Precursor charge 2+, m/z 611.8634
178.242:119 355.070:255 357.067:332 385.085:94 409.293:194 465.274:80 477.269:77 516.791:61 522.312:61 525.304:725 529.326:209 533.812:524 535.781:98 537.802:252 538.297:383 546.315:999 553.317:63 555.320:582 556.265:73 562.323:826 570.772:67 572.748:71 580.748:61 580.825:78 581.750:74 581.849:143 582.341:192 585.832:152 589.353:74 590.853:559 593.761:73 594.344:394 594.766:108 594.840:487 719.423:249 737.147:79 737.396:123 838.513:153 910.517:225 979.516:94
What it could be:
#1 RRFNYVVRL | high, 95%
Modifications: none; Theoretical neutral mass: 1221.7095 Da; Error: +2.3 ppm; Protein match: F-box only protein 32 (FBXO32, Q969P5); Residues: 117-125
Fragment assignments: 910.517 is y7+; 533.812 is y8++; 737.396 is b5+; 546.315 is b8++; 525.304 is y8-NH3++; 537.802 is b8-NH3++

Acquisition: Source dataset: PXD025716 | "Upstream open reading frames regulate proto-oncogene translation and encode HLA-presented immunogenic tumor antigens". Species sampled: Homo sapiens. Recorded for this sample: material: CD34-enriched hematopoietic progenitor cells from mobilized blood; clinical group: benign (no hematological malignancy); extract: HLA class I peptides (W6/32 immunoaffinity); method: nano-LC-MS/MS, Orbitrap Fusion Lumos, CID, positive. Protease: none. Tandem mass spectra were obtained by CID.